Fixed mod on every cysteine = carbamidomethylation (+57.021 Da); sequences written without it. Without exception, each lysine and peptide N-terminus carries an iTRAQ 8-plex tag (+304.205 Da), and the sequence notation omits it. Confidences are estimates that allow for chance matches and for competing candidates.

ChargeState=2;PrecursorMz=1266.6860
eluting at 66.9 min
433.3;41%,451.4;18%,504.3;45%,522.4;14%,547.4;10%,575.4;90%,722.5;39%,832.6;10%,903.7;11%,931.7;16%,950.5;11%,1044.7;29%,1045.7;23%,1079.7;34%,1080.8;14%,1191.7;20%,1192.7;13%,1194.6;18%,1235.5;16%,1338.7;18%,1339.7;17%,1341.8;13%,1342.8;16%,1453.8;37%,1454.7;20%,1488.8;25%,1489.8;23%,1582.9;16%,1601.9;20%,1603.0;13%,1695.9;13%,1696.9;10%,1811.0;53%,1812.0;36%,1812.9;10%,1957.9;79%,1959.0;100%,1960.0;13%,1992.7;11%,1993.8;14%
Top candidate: QAAPCVLFFDELDSIAK [99%]
Mods: only the fixed ones
Chemical formula: C101[13C]14H182N26[15N]2O33S
Error: +0.8 ppm
Share of listed intensity explained: 92%
Bond coverage: 14 of 16
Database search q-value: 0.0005
Source protein: Transitional endoplasmic reticulum ATPase (Vcp, P46462)
Precursor neutral mass: 2531.357 Da
Order taken from the database: P4-C5, S14-I15
Fragment matches:
- y14 isotope, 1959.0
- b3, 575.4
- y14, 1957.9
- b13, 1811.0
- b2, 504.3
- b1, 433.3
- y4, 722.5
- b10, 1453.8
- b13 isotope, 1812.0
- y7, 1079.7
- b7, 1044.7
- y10, 1488.8
- y10 isotope, 1489.8
- b7 isotope, 1045.7
- b8, 1191.7
- y11, 1601.9
- b10 isotope, 1454.7
- y1, 451.4
- b9, 1338.7
- y8, 1194.6
- b9 isotope, 1339.7
- b6, 931.7
- b11, 1582.9
- y2, 522.4
- y7 isotope, 1080.8
- y9, 1341.8
- b12, 1695.9
- b8 isotope, 1192.7
- y11 isotope, 1603.0
- a6, 903.7
- y6, 950.5
- b12 isotope, 1696.9
- a3, 547.4
- b5, 832.6

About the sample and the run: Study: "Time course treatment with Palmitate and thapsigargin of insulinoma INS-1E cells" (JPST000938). The origin of the sample is Rattus rattus. For digestion, trypsin was used. Spectra were recorded on LTQ Orbitrap Velos using CID fragmentation. MS2 resolution: low (0.5 m/z tolerance).